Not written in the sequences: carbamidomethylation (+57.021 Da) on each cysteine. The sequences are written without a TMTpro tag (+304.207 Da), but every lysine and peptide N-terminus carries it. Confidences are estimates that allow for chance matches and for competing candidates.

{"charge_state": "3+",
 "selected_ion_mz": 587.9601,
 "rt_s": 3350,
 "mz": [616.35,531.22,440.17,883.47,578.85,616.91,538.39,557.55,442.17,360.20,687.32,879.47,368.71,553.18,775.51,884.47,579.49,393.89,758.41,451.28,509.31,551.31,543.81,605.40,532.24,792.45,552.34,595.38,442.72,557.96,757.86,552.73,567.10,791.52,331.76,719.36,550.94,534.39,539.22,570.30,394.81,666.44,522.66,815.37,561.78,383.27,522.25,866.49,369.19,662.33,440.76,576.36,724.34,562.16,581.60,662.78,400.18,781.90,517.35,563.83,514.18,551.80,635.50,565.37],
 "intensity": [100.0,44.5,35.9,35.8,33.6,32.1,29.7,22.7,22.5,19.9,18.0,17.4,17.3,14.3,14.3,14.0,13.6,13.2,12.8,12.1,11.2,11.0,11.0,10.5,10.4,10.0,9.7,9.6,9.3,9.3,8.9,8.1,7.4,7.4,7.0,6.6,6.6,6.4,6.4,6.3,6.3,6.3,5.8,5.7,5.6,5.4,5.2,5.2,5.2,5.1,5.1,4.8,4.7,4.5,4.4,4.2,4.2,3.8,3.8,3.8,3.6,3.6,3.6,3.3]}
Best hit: SAAAGGCPVRPWND (0.99)
Precursor mass error: -0.2 ppm | Intensity explained: 50% | Cleavages seen: 9 of 13 | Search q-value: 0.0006 | Source protein: Putative oxidoreductase (KY5_6963, A0A291QJU1) | Organism: Streptomyces formicae | Precursor neutral mass: 1760.858 Da | Residues whose order the peaks leave open: S1-A3, P11-W12, N13-D14
Annotated peaks: 531.22 = y4+ | 687.32 = y5+ | 393.89 = y6++ | 883.47 = y7+ | 442.17 = y7++ | 522.25 = y8++ | 550.94 = y9++ | 579.49 = y10++ | 534.39 = b3+ | 605.40 = b4+ | 662.33 = b5+ | 719.36 = b6+ | 879.47 = b7+ | 440.17 = b7++ | 538.39 = b9++ | 616.35 = b10++ | 757.86 = b12++ | 514.18 = y4-NH3+ | 532.24 = y4+ iso1 | 884.47 = y7+ iso1

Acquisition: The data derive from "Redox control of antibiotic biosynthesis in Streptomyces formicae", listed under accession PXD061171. Origin (species): Streptomyces formicae. The sample: material: whole-cell biomass; medium: SFM agar; time: 5 days growth. Protease: trypsin. Setup: Orbitrap Eclipse, CID. Expect fragment mass errors of up to 0.5 m/z.